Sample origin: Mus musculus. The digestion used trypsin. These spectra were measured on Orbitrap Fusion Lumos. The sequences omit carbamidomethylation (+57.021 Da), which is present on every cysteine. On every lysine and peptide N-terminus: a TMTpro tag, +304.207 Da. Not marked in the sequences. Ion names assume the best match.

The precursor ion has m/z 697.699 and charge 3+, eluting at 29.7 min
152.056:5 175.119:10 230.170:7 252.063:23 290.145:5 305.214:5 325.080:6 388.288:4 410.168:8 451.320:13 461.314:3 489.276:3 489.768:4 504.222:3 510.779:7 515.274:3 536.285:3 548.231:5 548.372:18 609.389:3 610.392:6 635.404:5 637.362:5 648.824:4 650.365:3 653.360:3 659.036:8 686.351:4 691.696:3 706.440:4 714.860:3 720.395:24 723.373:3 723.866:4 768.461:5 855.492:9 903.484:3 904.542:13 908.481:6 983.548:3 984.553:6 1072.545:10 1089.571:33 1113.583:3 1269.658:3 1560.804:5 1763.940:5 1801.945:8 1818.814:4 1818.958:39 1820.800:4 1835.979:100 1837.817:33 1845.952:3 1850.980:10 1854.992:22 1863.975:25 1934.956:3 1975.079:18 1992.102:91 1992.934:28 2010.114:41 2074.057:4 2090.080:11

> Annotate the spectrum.
y1	451.320
y2	548.372
y3	635.404
y4	706.440
y6	904.542
y10²⁺	686.351
b1	461.314
b4	720.395
b7²⁺	510.779
y10-H3PO4²⁺	637.362
b8-H3PO4	1089.571
b12-H3PO4²⁺	723.373
precursor-H2O³⁺	691.696
whole tag	305.214

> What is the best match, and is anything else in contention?
1) RGSDGSRS[Phospho]PTASPK [confident, 98%]

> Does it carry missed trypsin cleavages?
Yes; the enzyme missed 2, after R1 and R7.